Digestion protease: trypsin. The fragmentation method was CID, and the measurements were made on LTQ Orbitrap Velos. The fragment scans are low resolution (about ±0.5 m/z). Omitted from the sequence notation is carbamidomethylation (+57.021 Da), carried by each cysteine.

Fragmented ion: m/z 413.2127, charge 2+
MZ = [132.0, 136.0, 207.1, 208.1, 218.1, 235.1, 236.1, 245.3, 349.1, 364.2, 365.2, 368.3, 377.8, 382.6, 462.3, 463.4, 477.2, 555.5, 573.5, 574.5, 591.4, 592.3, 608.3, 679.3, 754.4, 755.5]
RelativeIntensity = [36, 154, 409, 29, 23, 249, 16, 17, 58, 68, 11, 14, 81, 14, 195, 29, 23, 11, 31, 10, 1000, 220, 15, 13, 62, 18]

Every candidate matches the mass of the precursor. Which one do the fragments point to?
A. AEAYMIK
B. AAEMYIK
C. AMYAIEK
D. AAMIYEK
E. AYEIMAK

Choice E (AYEIMAK). Matched ions (b and y): 3 for A, 3 for B, 3 for C, 3 for D and 11 for E.

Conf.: secure
Ion assignments:
* 218.1 = y2
* 349.1 = y3
* 462.3 = y4
* 591.4 = y5
* 754.4 = y6
* 377.8 = y6++
* 235.1 = b2
* 364.2 = b3
* 477.2 = b4
* 608.3 = b5
* 679.3 = b6
* 573.5 = y5-H2O
* 207.1 = a2
* 136.0 = immonium Y
* 365.2 = b3 isotope
* 463.4 = y4 isotope
* 574.5 = y5-H2O isotope
* 592.3 = y5 isotope
* 755.5 = y6 isotope